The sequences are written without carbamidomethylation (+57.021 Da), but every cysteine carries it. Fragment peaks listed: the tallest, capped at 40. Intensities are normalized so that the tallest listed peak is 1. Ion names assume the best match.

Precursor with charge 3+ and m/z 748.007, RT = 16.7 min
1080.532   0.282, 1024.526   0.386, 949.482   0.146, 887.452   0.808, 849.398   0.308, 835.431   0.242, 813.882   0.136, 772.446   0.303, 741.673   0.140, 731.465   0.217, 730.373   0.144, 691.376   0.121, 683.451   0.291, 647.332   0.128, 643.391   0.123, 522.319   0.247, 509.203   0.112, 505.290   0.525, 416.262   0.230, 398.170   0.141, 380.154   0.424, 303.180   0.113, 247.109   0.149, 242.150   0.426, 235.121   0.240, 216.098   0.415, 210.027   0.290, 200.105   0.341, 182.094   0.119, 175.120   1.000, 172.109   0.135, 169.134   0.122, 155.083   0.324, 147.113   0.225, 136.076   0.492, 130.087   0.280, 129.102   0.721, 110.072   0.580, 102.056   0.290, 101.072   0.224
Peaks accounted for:
175.120	y1
887.452	y7
110.072	imm(H)
242.150	int. LQ
216.098	int. NT
1024.526	y8
200.105	b2
849.398	y14^2+
772.446	y6
102.056	imm(E)
416.262	y3
101.072	a1
398.170	b4-NH3
741.673	prec-H2O^3+
813.882	y13^2+
172.109	a2
643.391	y5
182.094	b2-H2O
303.180	y2
Best match: QANTEATEENEHDEQVLQR as its M+1 isotope
Match confidence: 90%
Elemental formula: C89H141N29O39 | Explained intensity: 52% | Bonds covered: 10 of 18 | From protein: Pericentriolar material 1 protein (PCM1, Q15154) | Protein positions: 1823-1841 | Observed mass: 2240.999 Da (M+1 peak) | Stretches of unproven order: Q1-A2, N3-E5, T7-E11, Q15-V16

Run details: Sampled organism(s): Homo sapiens. Recorded for this sample: material: purified centrosomes; extract: centrosome fraction; method: nanoLC-MS/MS, Q Exactive. The fragmentation method was HCD.